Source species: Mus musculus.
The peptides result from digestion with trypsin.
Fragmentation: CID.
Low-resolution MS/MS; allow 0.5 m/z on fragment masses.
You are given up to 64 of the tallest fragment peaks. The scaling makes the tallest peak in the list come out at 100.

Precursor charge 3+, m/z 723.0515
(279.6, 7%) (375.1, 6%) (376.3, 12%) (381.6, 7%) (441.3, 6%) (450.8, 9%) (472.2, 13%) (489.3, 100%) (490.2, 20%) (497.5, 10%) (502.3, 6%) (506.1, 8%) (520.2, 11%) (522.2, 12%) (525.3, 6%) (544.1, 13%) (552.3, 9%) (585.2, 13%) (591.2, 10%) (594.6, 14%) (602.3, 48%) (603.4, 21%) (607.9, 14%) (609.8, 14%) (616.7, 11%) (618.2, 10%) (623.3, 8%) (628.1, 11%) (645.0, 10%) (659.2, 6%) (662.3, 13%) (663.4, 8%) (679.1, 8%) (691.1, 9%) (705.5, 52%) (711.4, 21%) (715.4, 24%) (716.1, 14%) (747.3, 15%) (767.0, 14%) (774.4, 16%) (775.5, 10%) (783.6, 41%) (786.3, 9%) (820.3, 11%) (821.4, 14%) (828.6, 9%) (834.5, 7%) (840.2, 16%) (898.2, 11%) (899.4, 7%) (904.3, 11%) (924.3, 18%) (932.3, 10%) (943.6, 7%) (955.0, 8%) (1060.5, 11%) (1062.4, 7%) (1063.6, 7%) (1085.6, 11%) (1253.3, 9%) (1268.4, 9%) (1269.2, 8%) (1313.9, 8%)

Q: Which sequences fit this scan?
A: ENDFKGLTSLYALILNNNK (99%)

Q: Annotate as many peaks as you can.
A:
- y_4, 489.3
- y_5, 602.3
- b_14++, 783.6
- y_6, 715.4
- y_5 13C, 603.4
- y_4 13C, 490.2
- b_14-H2O++, 774.4
- b_15++, 840.2
- y_4-NH3, 472.2
- y_5-NH3, 585.2
- b_7-H2O, 786.3
- y_7, 828.6
- b_11, 1268.4
- b_4, 506.1
- y_9, 1062.4
- y_3, 375.1